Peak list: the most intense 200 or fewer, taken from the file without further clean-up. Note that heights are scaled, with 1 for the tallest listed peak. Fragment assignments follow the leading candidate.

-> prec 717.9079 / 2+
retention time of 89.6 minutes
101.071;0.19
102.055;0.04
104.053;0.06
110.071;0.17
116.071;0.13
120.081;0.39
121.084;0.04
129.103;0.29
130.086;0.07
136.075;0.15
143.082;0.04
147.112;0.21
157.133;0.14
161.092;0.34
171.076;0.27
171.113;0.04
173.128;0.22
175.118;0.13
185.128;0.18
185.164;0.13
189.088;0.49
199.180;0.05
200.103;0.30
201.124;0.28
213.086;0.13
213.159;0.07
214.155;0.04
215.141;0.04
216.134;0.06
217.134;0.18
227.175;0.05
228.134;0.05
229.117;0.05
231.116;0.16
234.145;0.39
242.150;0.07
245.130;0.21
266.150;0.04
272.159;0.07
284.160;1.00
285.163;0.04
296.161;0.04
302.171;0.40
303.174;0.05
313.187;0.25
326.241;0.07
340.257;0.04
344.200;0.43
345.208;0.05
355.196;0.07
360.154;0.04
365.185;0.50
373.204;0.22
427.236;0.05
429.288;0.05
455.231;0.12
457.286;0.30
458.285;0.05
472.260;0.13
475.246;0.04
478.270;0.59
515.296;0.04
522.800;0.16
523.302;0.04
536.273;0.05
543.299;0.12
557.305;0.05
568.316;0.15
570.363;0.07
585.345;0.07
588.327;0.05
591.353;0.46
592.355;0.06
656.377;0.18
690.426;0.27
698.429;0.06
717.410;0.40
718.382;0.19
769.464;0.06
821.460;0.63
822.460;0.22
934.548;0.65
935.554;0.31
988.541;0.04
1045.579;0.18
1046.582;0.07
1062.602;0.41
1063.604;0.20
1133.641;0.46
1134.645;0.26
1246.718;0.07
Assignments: y1 +K = 147.112, y2 +S = 234.145, y3 +M = 365.185, y4 +L = 478.270, y5 +I = 591.353, y6 +V = 690.426, y7 +M = 821.460, y8 +L = 934.548, y9 +Q = 1062.602, y10 +A = 1133.641, y11 +L = 1246.718, b2 +TS = 189.088, b3 +L = 302.171, b4 +A = 373.204, y1-H2O = 129.103, y1-NH3 = 130.086, y2-H2O = 216.134, y9-NH3 = 1045.579, y9-H2O++ = 522.800, b2-H2O = 171.076, b3-H2O = 284.160, b4-H2O = 355.196, a2 = 161.092, internal LA-CO = 157.133, internal SL-CO = 173.128, internal LA = 185.128, internal VI-CO = 185.164, internal IL-CO = 199.180, internal AQ = 200.103, internal SL = 201.124, internal VI = 213.159, internal QL-CO = 214.155, internal IL = 227.175, internal MV = 231.116, internal QL = 242.150, internal LM = 245.130, internal SLA = 272.159, internal LAQ = 313.187, internal VIL = 326.241, internal LMV = 344.200, internal LMVI = 457.286, internal QLMV = 472.260, immonium Q = 101.071, immonium M = 104.053, b3-H2O isotope = 285.163, b3 isotope = 303.174, internal LMVI isotope = 458.285, y9-H2O++ isotope = 523.302, y5 isotope = 592.355, y7 isotope = 822.460, y8 isotope = 935.554, y9-NH3 isotope = 1046.582, y9 isotope = 1063.604, y10 isotope = 1134.645
Candidate peptides: {"TSLAQLMVILMSK": 0.99}
Modified residues: none; Molecular formula: C63H115N15O18S2; Backbone bonds with an ion: 11 of 12; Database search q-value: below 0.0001; Protein's organism: Dreissena polymorpha; Measured neutral mass: 1433.801 Da; Residues whose order the peaks leave open: T1-S2

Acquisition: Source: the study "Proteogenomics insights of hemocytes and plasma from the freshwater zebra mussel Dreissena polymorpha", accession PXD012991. Taxon: Dreissena polymorpha. enzyme=trypsin. Acquisition was done on Q Exactive.